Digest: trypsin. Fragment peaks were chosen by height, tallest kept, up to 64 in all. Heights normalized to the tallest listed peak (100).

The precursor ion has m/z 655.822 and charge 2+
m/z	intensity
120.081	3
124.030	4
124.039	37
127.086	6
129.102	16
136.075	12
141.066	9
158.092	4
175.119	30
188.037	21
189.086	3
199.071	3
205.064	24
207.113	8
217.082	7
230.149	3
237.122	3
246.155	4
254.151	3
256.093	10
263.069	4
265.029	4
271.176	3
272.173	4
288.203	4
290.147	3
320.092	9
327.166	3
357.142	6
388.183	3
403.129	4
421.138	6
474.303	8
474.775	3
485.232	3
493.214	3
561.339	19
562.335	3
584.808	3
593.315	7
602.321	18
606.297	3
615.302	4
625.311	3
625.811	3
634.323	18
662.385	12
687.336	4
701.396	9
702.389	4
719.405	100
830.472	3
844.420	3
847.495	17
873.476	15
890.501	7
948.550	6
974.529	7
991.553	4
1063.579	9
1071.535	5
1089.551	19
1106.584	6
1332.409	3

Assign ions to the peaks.
175.119: y1
288.203: y2
474.303: y4
561.339: y5
662.385: y6
719.405: y7
890.501: y8
991.553: y9
1106.584: y10
205.064: b2
320.092: b3
421.138: b4
158.092: y1-NH3
271.176: y2-NH3
701.396: y7-H2O
873.476: y8-NH3
974.529: y9-NH3
1089.551: y10-NH3
141.066: b2-CH4SO
256.093: b3-CH4SO
357.142: b4-CH4SO
403.129: b4-H2O
189.086: internal TS
199.071: internal DT-H2O
217.082: internal DT
263.069: internal M[Oxidation]D
388.183: internal DTK[Carbamyl]

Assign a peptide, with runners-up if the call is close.
GM[Oxidation]DTK[Carbamyl]GTSSVIR
Confidence in the match: 0.90

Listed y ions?
y1, y2, y4, y5, y6, y7, y8, y9 and y10.

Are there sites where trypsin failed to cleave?
The peptide contains none.

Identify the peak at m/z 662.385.
It is y6 at m/z 662.385: the last 6 residues (TSSVIR), charge 1+.